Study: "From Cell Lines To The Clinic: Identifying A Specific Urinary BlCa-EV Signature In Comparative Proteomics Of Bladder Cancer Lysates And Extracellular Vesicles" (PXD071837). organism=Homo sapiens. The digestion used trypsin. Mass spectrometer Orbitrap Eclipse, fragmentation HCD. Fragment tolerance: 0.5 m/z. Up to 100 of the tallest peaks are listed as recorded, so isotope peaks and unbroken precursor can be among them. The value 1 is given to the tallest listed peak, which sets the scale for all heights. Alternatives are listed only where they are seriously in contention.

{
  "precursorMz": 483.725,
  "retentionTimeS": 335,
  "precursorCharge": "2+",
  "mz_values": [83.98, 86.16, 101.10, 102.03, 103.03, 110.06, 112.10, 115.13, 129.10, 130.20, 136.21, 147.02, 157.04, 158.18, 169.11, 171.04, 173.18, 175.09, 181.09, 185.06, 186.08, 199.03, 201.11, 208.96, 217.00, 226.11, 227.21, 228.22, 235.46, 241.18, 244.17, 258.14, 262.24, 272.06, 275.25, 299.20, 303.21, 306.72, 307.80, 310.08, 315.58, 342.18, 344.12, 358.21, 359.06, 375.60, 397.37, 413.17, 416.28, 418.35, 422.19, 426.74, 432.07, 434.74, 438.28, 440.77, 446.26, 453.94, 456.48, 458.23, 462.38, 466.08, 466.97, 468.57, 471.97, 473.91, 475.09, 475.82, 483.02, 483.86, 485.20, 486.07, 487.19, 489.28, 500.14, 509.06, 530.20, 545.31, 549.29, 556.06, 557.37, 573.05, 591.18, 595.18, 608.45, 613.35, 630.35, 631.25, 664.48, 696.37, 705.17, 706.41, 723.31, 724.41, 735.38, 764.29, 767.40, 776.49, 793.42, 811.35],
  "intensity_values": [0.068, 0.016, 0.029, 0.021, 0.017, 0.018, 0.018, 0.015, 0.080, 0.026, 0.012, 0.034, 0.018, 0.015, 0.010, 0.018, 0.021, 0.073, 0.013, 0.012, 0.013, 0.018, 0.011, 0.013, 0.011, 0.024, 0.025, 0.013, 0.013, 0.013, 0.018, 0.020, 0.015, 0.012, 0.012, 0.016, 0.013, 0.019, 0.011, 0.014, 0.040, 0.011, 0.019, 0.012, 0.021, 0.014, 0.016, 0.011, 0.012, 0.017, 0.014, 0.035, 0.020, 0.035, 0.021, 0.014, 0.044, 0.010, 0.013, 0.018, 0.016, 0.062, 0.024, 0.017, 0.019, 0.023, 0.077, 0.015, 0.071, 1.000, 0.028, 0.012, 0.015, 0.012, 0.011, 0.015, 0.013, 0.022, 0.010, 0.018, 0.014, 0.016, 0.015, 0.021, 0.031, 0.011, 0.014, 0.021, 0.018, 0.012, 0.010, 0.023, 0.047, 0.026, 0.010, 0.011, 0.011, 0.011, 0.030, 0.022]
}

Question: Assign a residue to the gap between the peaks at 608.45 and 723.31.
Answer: The separation is 114.86, consistent with aspartate (D) at residue mass 115.03.

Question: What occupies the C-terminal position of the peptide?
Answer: Arginine [R].

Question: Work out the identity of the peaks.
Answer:
475.09 precursor-H2O++
175.09 y1
723.31 y6
608.45 y5
724.41 y6 iso1
227.21 b2-NH3
226.11 b2-H2O
545.31 b5
359.06 b3
458.23 b4
244.17 b2
262.24 y2
422.19 y3
342.18 b3-NH3

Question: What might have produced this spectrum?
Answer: SRDVSC[+57.0215]SR (very strong)

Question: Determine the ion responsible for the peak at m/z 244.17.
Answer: At m/z 244.17: b2, corresponding to the first 2 residues (SR), charge 1+.

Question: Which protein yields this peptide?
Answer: Myeloid-associated differentiation marker (MYADM, Q96S97), residues 274 to 281.